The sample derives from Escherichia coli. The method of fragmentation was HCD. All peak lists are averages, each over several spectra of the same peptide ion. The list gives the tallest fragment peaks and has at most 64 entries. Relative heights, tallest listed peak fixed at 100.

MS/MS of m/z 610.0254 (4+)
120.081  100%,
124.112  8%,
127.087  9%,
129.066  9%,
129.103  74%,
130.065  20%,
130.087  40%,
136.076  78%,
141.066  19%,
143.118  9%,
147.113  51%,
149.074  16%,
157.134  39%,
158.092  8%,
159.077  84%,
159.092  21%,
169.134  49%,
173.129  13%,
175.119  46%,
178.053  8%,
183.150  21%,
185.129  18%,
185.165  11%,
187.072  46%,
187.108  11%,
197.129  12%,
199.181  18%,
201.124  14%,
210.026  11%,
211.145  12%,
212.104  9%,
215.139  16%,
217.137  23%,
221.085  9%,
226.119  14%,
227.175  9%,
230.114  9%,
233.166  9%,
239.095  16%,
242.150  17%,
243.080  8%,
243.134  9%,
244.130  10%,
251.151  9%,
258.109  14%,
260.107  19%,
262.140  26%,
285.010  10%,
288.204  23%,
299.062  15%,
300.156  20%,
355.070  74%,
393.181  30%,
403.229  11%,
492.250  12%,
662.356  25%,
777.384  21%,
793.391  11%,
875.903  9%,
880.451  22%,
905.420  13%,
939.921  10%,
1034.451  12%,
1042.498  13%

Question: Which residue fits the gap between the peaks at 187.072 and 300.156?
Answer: Gap: 113.084 | Match: leucine or isoleucine (L/I) | Residue mass: 113.084

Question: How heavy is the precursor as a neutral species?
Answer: The neutral mass is 2436.072 Da, from (m/z − 1.00728) × 4.

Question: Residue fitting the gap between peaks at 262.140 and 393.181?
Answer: The match is methionine (M): gap 131.041, residue mass 131.040.

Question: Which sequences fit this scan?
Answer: DALMQEYDDKWHQDGLVMDK
Certainty: 0.99

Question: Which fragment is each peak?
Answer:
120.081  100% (unassigned),
124.112  8% (unassigned),
127.087  9% (unassigned),
129.066  9% (unassigned),
129.103  74% (y1-H2O),
130.065  20% (unassigned),
130.087  40% (y1-NH3),
136.076  78% (Y immonium),
141.066  19% (unassigned),
143.118  9% (unassigned),
147.113  51% (y1),
149.074  16% (unassigned),
157.134  39% (unassigned),
158.092  8% (unassigned),
159.077  84% (a2),
159.092  21% (W immonium),
169.134  49% (unassigned),
173.129  13% (unassigned),
175.119  46% (unassigned),
178.053  8% (unassigned),
183.150  21% (unassigned),
185.129  18% (unassigned),
185.165  11% (unassigned),
187.072  46% (b2),
187.108  11% (unassigned),
197.129  12% (unassigned),
199.181  18% (unassigned),
201.124  14% (unassigned),
210.026  11% (unassigned),
211.145  12% (unassigned),
212.104  9% (unassigned),
215.139  16% (unassigned),
217.137  23% (unassigned),
221.085  9% (unassigned),
226.119  14% (unassigned),
227.175  9% (unassigned),
230.114  9% (unassigned),
233.166  9% (unassigned),
239.095  16% (unassigned),
242.150  17% (unassigned),
243.080  8% (unassigned),
243.134  9% (unassigned),
244.130  10% (y2-H2O),
251.151  9% (unassigned),
258.109  14% (unassigned),
260.107  19% (unassigned),
262.140  26% (y2),
285.010  10% (unassigned),
288.204  23% (unassigned),
299.062  15% (unassigned),
300.156  20% (b3),
355.070  74% (unassigned),
393.181  30% (y3),
403.229  11% (unassigned),
492.250  12% (y4),
662.356  25% (y6),
777.384  21% (y7),
793.391  11% (unassigned),
875.903  9% (unassigned),
880.451  22% (unassigned),
905.420  13% (unassigned),
939.921  10% (y15^2),
1034.451  12% (unassigned),
1042.498  13% (y9)

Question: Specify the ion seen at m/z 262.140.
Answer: Identity of m/z 262.140: y2 - the last 2 residues (DK), charge 1+.

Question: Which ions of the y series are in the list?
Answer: y1, y2, y3, y4, y6, y7, y9 and y15.

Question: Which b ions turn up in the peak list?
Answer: b2 and b3.